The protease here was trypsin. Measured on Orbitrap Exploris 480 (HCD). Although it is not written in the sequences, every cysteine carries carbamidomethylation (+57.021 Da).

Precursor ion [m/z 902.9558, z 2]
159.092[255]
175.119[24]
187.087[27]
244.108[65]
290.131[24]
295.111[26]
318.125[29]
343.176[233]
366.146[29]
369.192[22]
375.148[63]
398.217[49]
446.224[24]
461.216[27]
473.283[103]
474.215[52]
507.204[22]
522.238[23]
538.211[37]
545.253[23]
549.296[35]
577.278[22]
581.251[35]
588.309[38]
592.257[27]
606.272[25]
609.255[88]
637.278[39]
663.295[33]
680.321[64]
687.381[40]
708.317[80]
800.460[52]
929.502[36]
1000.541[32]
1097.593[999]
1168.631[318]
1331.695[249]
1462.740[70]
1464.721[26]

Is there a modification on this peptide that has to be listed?
None.

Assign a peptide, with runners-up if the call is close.
  VGWMYAPAEIVDALNR	very high, 99%

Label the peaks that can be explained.
y1 (175.119) | y4 (473.283) | y5 (588.309) | y6 (687.381) | y7 (800.460) | y8 (929.502) | y9 (1000.541) | y10 (1097.593) | y10(2+) (549.296) | y11 (1168.631) | y12 (1331.695) | y13 (1462.740) | b3 (343.176) | b4 (474.215) | b5 (637.278) | b6 (708.317) | a4 (446.224) | a6 (680.321) | int GW (244.108) | int WM-CO (290.131) | int MY (295.111) | int WM (318.125) | int MYA (366.146) | int GWM (375.148) | int GWMY (538.211) | W immonium (159.092)

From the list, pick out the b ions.
b3, b4, b5 and b6.

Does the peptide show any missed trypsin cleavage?
The peptide contains none.

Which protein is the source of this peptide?
Histidinol-phosphate aminotransferase (hisC, Q1MB58, Rhizobium johnstonii), residues 229 to 244; the same sequence is also encoded elsewhere (other genes: 1).